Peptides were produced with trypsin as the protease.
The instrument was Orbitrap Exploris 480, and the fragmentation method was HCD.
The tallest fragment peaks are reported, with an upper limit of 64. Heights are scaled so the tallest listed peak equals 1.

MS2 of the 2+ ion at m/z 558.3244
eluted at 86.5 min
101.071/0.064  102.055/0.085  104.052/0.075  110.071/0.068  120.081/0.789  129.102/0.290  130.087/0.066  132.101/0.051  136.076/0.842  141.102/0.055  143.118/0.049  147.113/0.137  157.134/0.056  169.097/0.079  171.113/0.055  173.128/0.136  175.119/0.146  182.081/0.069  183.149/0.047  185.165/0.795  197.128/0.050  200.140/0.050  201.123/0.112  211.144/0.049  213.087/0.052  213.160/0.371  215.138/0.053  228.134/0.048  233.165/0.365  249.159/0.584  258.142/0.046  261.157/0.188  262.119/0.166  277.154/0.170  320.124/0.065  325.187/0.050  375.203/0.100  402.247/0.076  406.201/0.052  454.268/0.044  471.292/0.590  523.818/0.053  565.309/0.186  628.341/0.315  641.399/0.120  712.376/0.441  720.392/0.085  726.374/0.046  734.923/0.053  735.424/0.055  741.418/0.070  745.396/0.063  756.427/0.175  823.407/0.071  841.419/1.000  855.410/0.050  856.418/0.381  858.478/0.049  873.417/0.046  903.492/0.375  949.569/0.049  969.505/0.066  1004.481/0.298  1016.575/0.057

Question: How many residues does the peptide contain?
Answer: 10 amino acid residues.

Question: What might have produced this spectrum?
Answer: VLFDGIPLNK
Confidence: very strong, 99%

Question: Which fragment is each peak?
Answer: 147.113 is y_1; 261.157 is y_2; 471.292 is y_4; 641.399 is y_6; 756.427 is y_7; 903.492 is y_8; 1016.575 is y_9; 213.160 is b_2; 129.102 is y_1-H2O; 130.087 is y_1-NH3; 454.268 is y_4-NH3; 185.165 is a_2; 320.124 is internal-FDG; 325.187 is internal-PLN; 120.081 is F immonium

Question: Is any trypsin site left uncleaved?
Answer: No missed cleavages.

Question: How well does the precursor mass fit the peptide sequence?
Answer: Referenced to the computed m/z of 558.3266, the error is -3.9 ppm.